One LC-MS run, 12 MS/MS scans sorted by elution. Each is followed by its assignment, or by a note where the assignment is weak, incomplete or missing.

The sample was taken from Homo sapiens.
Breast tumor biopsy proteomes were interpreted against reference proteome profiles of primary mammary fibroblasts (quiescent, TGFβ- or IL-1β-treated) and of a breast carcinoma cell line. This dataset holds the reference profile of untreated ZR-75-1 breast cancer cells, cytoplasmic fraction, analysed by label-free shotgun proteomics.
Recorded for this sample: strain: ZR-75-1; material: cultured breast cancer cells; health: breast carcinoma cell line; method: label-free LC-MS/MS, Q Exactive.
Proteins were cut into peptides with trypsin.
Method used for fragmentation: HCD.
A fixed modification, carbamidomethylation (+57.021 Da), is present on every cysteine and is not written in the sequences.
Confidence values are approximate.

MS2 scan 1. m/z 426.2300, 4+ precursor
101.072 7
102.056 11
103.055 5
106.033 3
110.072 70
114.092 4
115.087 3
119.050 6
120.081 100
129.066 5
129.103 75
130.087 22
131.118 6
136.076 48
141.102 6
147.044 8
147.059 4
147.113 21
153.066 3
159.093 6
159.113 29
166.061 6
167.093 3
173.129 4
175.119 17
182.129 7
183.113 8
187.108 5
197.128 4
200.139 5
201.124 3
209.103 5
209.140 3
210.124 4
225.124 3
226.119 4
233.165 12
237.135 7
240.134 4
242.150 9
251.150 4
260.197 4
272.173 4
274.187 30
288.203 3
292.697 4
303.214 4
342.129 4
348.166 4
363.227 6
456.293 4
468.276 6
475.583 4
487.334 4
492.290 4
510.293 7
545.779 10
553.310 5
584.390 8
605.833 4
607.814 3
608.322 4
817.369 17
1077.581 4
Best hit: FLQVHASSGHKYSLK - 90%
From protein: Protein pelota homolog (PELO, Q9BRX2); Location: 240-254
What each peak is: y1 +K (147.113), y2 +L (260.197), y4 +YS (510.293), y10 (1077.581), y11^2+ +H (607.814), y1-H2O (129.103), y1-NH3 (130.087), b5-NH3 (608.322), a2 (233.165), int(SL-CO) (173.129), int(SL-H2O) (183.113), int(SL) (201.124), int(HA) (209.103), int(VH-CO) (209.140), int(VH) (237.135), int(LQ) (242.150), imm Q (101.072), imm H (110.072), imm F (120.081), imm Y (136.076)

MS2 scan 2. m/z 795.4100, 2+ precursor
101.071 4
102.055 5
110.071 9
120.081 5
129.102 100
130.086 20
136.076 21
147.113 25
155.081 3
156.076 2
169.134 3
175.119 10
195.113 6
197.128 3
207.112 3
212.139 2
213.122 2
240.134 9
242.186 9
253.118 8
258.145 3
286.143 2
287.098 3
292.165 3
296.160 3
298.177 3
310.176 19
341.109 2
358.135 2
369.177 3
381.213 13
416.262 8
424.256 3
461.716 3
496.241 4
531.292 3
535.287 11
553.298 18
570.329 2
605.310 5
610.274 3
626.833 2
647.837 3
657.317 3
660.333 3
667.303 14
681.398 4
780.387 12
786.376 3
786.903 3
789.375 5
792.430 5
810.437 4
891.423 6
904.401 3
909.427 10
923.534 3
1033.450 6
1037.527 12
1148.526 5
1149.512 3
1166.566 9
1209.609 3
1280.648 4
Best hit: [Gln->pyro-Glu]-QALKEKELGNDAYK - 99%
From protein: Stress-induced-phosphoprotein 1 (STIP1, P31948); Location: 224-237
What each peak is: y1 +K (147.113), y2 +Y (310.176), y3 +A (381.213), y4 +D (496.241), y6 +GN (667.303), y7 +L (780.387), y8 +E (909.427), y9 +K (1037.527), y10 +E (1166.566), y11^2+ +K (647.837), b3 +[Gln->pyro-Glu]-QAL (296.160), b4 +K (424.256), b5 +E (553.298), b6 +K (681.398), b7 +E (810.437), b11 (1209.609), b11^2+ (605.310), b12 +A (1280.648), y1-H2O (129.102), y1-NH3 (130.086), y2-H2O (292.165), y8-H2O (891.423), b5-H2O (535.287), b7-H2O (792.430), a2 (155.081), prec-NH3^2+ (786.903), int(KE-H2O) (240.134), int(LK) (242.186), int(KE) (258.145), int(GND) (287.098), int(GNDA) (358.135), imm Q (101.071), imm E (102.055), imm Y (136.076)

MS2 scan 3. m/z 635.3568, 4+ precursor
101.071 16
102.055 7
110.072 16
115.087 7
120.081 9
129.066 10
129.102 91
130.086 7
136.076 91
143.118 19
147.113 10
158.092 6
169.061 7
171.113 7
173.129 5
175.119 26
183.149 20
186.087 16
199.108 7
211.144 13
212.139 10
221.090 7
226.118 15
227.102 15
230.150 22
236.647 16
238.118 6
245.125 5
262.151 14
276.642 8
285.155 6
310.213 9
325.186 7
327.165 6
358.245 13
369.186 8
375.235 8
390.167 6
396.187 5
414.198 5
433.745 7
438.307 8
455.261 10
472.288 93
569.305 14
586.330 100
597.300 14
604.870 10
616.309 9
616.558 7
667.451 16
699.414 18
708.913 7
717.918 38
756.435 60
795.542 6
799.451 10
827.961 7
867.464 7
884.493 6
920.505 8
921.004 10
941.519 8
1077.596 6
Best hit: KTKPIVKPQTSPEYGQGINPISR - 99%
From protein: Double-stranded RNA-binding protein Staufen homolog 1 (STAU1, O95793); Location: 268-290
What each peak is: y1 +R (175.119), y2 +S (262.151), y3 +I (375.235), y4 +P (472.288), y4^2+ (236.647), y5 +N (586.330), y6 +I (699.414), y7 +G (756.435), y8 +Q (884.493), y9 +G (941.519), b2 +KT (230.150), b3 +K (358.245), b6 +PIV (667.451), b7 +K (795.542), b11^2+ (604.870), b13^2+ +PE (717.918), b14^2+ +Y (799.451), b15^2+ +G (827.961), b17^2+ +QG (920.505), y1-NH3 (158.092), y2-NH3 (245.125), y4-NH3 (455.261), y5-NH3 (569.305), y5-NH3^2+ (285.155), y8-NH3 (867.464), y8-H2O^2+ (433.745), b2-H2O (212.139), b3-NH3^2+ (171.113), b13-H2O^2+ (708.913), int(PI-CO) (183.149), int(GQ) (186.087), int(PE-CO) (199.108), int(PI) (211.144), int(YG) (221.090), int(PQ) (226.118), int(PE) (227.102), int(PIV) (310.213), int(INP) (325.186), int(PQT) (327.165), int(PEY) (390.167), int(PQTS) (414.198), int(KPIV) (438.307), imm Q (101.071), imm E (102.055), imm Y (136.076), b17^2+ isotope (921.004)

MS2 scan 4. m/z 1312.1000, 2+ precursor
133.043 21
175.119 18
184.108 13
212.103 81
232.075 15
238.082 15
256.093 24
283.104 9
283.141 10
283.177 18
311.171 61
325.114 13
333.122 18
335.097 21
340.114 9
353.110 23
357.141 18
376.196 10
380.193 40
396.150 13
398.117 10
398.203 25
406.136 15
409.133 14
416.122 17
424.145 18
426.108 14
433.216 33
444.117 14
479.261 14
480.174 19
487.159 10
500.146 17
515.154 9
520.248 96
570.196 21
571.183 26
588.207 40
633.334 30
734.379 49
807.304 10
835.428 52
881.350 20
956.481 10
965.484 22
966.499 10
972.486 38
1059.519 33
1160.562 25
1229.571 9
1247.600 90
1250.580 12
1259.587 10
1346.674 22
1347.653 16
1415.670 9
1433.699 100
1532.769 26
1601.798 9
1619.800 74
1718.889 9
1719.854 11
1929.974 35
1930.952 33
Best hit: [Acetyl]-M[Oxidation]SGECAPNVSVSVSTSHTTISGGGSR - 90%
From protein: Keratin, type II cytoskeletal 1 (KRT1, P04264); Location: 493-518
What each peak is: y1 +R (175.119), y4 +GGS (376.196), y5 +G (433.216), y6 +S (520.248), y7 +I (633.334), y8 +T (734.379), y9 +T (835.428), y10 +H (972.486), y11 +S (1059.519), y12 +T (1160.562), y13 +S (1247.600), y14 +V (1346.674), y15 +S (1433.699), y16 +V (1532.769), y17 +S (1619.800), y20 +PNV (1929.974), y20^2+ (965.484), y17-H2O (1601.798), y20-H2O^2+ (956.481), int(PN-CO) (184.108), int(PN) (212.103), int(CA) (232.075), int(APN) (283.141), int(PNV) (311.171), int(PNVS) (398.203), imm C(cam) (133.043)

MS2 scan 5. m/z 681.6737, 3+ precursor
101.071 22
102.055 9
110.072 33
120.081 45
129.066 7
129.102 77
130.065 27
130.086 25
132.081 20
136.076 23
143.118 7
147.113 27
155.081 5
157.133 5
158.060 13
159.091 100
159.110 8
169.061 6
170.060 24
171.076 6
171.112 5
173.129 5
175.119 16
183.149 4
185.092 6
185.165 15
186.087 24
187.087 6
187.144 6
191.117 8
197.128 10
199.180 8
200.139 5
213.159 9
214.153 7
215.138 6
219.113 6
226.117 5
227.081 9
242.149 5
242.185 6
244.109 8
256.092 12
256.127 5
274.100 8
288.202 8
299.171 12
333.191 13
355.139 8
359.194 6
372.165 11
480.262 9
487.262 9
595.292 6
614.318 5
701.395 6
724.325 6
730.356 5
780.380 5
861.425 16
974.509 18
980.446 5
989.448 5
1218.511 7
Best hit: WGQIVLKNDHQEDFWK - 99%
From protein: Aminopeptidase B (RNPEP, Q9H4A4); Location: 575-590
What each peak is: y1 +K (147.113), y2 +W (333.191), y3 +F (480.262), y4 +D (595.292), y5 +E (724.325), y7 +HQ (989.448), y9 +ND (1218.511), y11^2+ +LK (730.356), b2 +WG (244.109), b3 +Q (372.165), y1-H2O (129.102), y1-NH3 (130.086), b3-NH3 (355.139), int(GQI) (299.171), imm Q (101.071), imm E (102.055), imm H (110.072), imm F (120.081), imm W (159.091)

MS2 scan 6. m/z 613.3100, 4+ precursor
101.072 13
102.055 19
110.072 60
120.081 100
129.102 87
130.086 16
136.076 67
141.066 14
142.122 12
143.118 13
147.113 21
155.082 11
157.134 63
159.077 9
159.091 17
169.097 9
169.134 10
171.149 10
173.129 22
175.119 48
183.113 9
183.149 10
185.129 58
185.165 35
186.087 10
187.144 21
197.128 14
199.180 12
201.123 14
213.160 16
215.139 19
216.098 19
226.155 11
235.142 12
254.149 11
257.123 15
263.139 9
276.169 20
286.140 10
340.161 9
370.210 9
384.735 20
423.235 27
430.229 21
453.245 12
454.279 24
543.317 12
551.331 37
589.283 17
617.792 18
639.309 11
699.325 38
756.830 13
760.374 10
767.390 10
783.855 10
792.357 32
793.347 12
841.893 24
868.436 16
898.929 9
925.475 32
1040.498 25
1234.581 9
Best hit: IALTGGAALVADYGHDGTKTDTFR - 90%
From protein: Protein arginine methyltransferase NDUFAF7, mitochondrial (NDUFAF7, Q7L592); Location: 289-312
What each peak is: y1 +R (175.119), y3 +TF (423.235), y5 +TD (639.309), y8 +GTK (925.475), y9 +D (1040.498), y10^2+ +H (589.283), y11 +G (1234.581), y11^2+ (617.792), y12^2+ +Y (699.325), y14^2+ +AD (792.357), y15^2+ +V (841.893), b2 +IA (185.129), a2 (157.134), int(TG-H2O) (141.066), int(TG) (159.077), int(LV-CO) (185.165), int(GGA) (186.087), int(LT-CO) (187.144), int(LT-H2O) (197.128), int(LV) (213.160), int(LT) (215.139), int(TGG) (216.098), int(GGAA) (257.123), int(VAD) (286.140), imm H (110.072), imm F (120.081), imm Y (136.076)

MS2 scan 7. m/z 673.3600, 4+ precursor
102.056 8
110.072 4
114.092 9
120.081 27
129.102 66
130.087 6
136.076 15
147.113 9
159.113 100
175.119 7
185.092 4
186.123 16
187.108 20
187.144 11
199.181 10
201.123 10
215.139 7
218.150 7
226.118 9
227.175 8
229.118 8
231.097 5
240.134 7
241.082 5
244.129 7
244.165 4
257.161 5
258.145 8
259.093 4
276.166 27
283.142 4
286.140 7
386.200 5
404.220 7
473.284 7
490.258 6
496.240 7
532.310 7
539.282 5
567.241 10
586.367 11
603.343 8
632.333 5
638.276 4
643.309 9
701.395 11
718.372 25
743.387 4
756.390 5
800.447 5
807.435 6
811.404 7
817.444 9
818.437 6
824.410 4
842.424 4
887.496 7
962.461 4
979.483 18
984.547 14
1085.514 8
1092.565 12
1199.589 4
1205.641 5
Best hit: SVEEGKIDGIIDKTIIGDFQKEQK - 90%
From protein: Synapse-associated protein 1 (SYAP1, Q96A49); Location: 86-109
What each peak is: y1 +K (147.113), y3 +EQ (404.220), y4 +K (532.310), y6 +FQ (807.435), y8 +GD (979.483), y9 +I (1092.565), y10 +I (1205.641), b2 +SV (187.108), b7 (743.387), y1-H2O (129.102), y1-NH3 (130.087), y2-H2O (257.161), y2-NH3 (258.145), y3-H2O (386.200), y8-NH3 (962.461), a2 (159.113), int(IDG) (286.140), imm E (102.056), imm F (120.081)

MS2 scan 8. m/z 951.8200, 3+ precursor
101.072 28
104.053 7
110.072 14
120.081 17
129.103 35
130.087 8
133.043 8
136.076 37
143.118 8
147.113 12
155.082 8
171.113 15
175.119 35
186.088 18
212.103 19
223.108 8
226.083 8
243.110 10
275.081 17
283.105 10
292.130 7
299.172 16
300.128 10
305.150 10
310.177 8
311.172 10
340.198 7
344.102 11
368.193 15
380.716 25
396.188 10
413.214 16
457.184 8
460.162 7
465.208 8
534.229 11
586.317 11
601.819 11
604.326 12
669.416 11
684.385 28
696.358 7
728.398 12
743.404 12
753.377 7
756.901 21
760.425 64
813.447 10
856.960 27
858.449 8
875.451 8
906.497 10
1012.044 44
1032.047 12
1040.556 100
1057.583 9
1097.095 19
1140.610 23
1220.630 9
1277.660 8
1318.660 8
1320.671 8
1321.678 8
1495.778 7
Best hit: IGQNCSIGPNVSLGPGVVVEDGVCIRR isolated at M+1 - 90%
From protein: Mannose-1-phosphate guanylyltransferase catalytic subunit beta (GMPPB, Q9Y5P6); Location: 262-288
What each peak is: y1 +R (175.119), y6 (760.425), y6^2+ (380.716), y7 +D (875.451), y10^2+ +VVE (601.819), y13^2+ +PGV (728.398), y14^2+ +G (756.901), y15^2+ +L (813.447), y16^2+ +S (856.960), y17^2+ +V (906.497), y19^2+ +PN (1012.044), y20^2+ +G (1040.556), y21^2+ +I (1097.095), y22^2+ +S (1140.610), y23^2+ +C (1220.630), y24^2+ +N (1277.660), b2 +IG (171.113), b3 +Q (299.172), b4 +N (413.214), y6-NH3 (743.404), y14-NH3 (1495.778), y20-NH3^2+ (1032.047), b4-NH3 (396.188), a2 (143.118), int(GP) (155.082), int(GQ) (186.088), int(PN) (212.103), int(QN) (243.110), int(NC) (275.081), int(GQN) (300.128), int(PNV) (311.172), int(GPNV) (368.193), int(GQNC) (460.162), imm Q (101.072), imm C(cam) (133.043)

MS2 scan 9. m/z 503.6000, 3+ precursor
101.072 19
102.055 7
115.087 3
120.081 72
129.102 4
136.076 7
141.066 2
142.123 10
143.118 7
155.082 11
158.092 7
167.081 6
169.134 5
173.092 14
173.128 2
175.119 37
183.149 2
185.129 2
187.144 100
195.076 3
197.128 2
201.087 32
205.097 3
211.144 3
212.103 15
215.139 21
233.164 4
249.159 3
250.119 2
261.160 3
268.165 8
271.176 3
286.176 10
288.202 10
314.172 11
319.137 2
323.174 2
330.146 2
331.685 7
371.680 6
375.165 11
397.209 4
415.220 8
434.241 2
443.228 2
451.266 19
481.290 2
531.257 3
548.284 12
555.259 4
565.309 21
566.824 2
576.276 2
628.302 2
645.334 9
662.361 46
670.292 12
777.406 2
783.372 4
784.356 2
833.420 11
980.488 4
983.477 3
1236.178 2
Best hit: TIAEIFGNPNYLR isolated at M+1 - 90%
From protein: 26S proteasome non-ATPase regulatory subunit 5 (PSMD5, Q16401); Location: 468-480
What each peak is: y1 +R (175.119), y2 +L (288.202), y3 +Y (451.266), y4 +N (565.309), y5 +P (662.361), y5^2+ (331.685), y7 +GN (833.420), y8 +F (980.488), b2 +TI (215.139), b3 +A (286.176), b4 +E (415.220), y1-NH3 (158.092), y2-NH3 (271.176), y3-NH3 (434.241), y4-NH3 (548.284), y5-NH3 (645.334), y5-NH3^2+ (323.174), b2-H2O (197.128), b3-H2O (268.165), b4-H2O (397.209), a2 (187.144), int(AE-CO) (173.092), int(IA) (185.129), int(AE) (201.087), int(FG) (205.097), int(NP) (212.103), int(IF-CO) (233.164), int(IF) (261.160), int(IAE) (314.172), int(FGN) (319.137), int(PNY) (375.165), imm E (102.055), imm F (120.081), imm Y (136.076)

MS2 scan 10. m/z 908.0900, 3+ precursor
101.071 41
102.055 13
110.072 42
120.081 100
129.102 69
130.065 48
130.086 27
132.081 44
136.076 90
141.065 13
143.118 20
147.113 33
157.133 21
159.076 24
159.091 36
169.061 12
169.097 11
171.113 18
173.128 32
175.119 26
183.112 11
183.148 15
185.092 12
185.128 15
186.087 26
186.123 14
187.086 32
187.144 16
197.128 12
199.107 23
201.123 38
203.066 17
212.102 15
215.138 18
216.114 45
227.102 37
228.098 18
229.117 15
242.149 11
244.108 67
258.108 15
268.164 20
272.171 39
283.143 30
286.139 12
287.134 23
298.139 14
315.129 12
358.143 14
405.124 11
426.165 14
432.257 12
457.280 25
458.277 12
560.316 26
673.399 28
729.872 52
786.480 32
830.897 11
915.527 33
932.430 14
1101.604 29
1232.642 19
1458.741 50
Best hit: GWTGQESLSDSDPEMWELLQREK isolated at M+1 - 90%
From protein: Serine hydroxymethyltransferase, mitochondrial (SHMT2, P34897); Location: 42-64
What each peak is: y1 +K (147.113), y3 +RE (432.257), y4 +Q (560.316), y5 +L (673.399), y6 +L (786.480), y7 +E (915.527), y8 +W (1101.604), y9 +M (1232.642), y11 +PE (1458.741), y11^2+ (729.872), y13^2+ +SD (830.897), b2 +GW (244.108), y1-H2O (129.102), y1-NH3 (130.086), a2 (216.114), int(TGQ) (287.134), int(GQE) (315.129), int(PEM) (358.143), int(SDSD) (405.124), imm Q (101.071), imm E (102.055), imm W (159.091)

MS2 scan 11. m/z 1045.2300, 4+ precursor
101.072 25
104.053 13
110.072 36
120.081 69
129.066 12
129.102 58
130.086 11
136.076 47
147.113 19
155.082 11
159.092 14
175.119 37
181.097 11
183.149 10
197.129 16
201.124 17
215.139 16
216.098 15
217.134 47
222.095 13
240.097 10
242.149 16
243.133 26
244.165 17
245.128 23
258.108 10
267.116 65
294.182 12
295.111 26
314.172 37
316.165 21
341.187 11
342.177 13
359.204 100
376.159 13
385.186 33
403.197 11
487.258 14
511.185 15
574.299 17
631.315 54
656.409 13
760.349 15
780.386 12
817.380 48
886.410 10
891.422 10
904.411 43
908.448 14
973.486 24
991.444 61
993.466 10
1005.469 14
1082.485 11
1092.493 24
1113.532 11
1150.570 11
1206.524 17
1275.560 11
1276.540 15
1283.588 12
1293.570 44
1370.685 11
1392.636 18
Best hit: [Carbamyl]-MYTDIQEPM[Oxidation]LSAAQEQFGGNPFASLVSNTSSGEGSQPSR - 50%; or [Carbamyl]-M[Oxidation]YTDIQEPMLSAAQEQFGGNPFASLVSNTSSGEGSQPSR - 40%
Positional isomers that this scan does not fully resolve.
From protein: Ubiquilin-1 (UBQLN1, Q9UMX0); Location: 275-313
What each peak is (top candidate): y1 +R (175.119), y3 +PS (359.204), y4 +Q (487.258), y5 +S (574.299), y6 +G (631.315), y6^2+ (316.165), y7 +E (760.349), y8 +G (817.380), y9 +S (904.411), y10 +S (991.444), y11 +T (1092.493), y12 +N (1206.524), y13 +S (1293.570), y14 +V (1392.636), y2-NH3 (245.128), y3-NH3 (342.177), y9-H2O (886.410), y13-H2O (1275.560), y13-NH3 (1276.540), int(LS) (201.124), int(NT) (216.098), int(QE-H2O) (240.097), int(IQ) (242.149), int(QE) (258.108), int(FGGN) (376.159), int(PFAS) (403.197), imm Q (101.072), imm M (104.053), imm F (120.081), imm Y (136.076)

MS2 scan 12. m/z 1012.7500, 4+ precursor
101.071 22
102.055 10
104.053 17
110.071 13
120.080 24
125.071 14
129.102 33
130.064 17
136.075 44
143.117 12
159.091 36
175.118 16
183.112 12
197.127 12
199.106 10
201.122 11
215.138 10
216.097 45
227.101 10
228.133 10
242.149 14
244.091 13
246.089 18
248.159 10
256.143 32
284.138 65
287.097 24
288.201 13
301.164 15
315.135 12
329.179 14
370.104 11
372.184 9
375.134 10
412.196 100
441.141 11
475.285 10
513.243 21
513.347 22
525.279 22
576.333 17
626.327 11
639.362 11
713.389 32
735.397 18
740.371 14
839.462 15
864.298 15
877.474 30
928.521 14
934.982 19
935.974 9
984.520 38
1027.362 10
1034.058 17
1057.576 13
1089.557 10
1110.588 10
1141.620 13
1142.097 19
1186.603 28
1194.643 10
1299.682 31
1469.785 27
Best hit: MNEDTGTDYITPWQLSQVVDGGGIGIIEESKHTNLTK isolated at M+1 - 85%
From protein: Prostaglandin reductase 2 (PTGR2, Q8N8N7); Location: 56-92
What each peak is: y2 +TK (248.159), y4 +NL (475.285), y5 +T (576.333), y6 +H (713.389), y8 +SK (928.521), y10 +EE (1186.603), y11 +I (1299.682), y13 +GI (1469.785), y13^2+ (735.397), y17^2+ (877.474), y18^2+ +D (934.982), y19^2+ +V (984.520), y20^2+ +V (1034.058), b2 +MN (246.089), b3 +E (375.134), b8 (864.298), b9 +Y (1027.362), y1-H2O (129.102), y21-NH3^2+ (1089.557), int(GGI) (228.133), int(DGGG) (287.097), int(QLS) (329.179), int(PWQ) (412.196), int(TPWQ) (513.243), int(PWQL) (525.279), int(PWQLSQ) (740.371), imm Q (101.071), imm E (102.055), imm M (104.053), imm H (110.071), imm Y (136.075), imm W (159.091)